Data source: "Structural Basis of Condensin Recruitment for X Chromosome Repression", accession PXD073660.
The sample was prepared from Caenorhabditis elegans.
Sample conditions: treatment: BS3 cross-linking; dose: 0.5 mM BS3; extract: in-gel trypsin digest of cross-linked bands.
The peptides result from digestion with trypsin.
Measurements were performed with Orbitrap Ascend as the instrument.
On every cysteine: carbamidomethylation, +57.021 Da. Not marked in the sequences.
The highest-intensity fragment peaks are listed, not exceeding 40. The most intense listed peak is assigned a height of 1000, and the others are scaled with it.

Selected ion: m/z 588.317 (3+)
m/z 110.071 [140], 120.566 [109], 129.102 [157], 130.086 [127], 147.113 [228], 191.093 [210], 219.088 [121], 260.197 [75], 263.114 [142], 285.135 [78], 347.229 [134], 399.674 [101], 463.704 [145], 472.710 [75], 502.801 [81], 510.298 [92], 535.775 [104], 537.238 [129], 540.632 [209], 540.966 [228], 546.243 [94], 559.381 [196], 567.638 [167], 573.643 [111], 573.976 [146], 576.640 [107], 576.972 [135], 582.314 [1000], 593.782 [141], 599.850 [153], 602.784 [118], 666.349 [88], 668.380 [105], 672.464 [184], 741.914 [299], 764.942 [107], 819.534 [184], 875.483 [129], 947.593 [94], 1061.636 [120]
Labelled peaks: 147.113 is y1, 260.197 is y2, 347.229 is y3, 559.381 is y5, 672.464 is y6, 819.534 is y7, 947.593 is y8, 1061.636 is y9, 599.850 is y10++, 668.380 is y11++, 741.914 is y12++, 540.632 is y13+++, 472.710 is b7++, 546.243 is b8++, 602.784 is b9++, 129.102 is y1-H2O, 130.086 is y1-NH3, 263.114 is b2-H2O, 399.674 is b6-H2O++, 463.704 is b7-H2O++, 537.238 is b8-H2O++, 593.782 is b9-H2O++, 582.314 is p-H2O+++, 285.135 is internal-HF, 110.071 is H immonium, 540.966 is y13+++ iso1
Proposed peptide: [Acetyl]-THFHHNQFIIVSLK, 0.85
Modifications: acetylation on the N-terminus; Molecular formula: C83H123N23O20; Intensity explained: 73%; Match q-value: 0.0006; Protein's organism: Caenorhabditis elegans; Neutral mass: 1761.929 Da; Order not shown by the fragments: I10-V11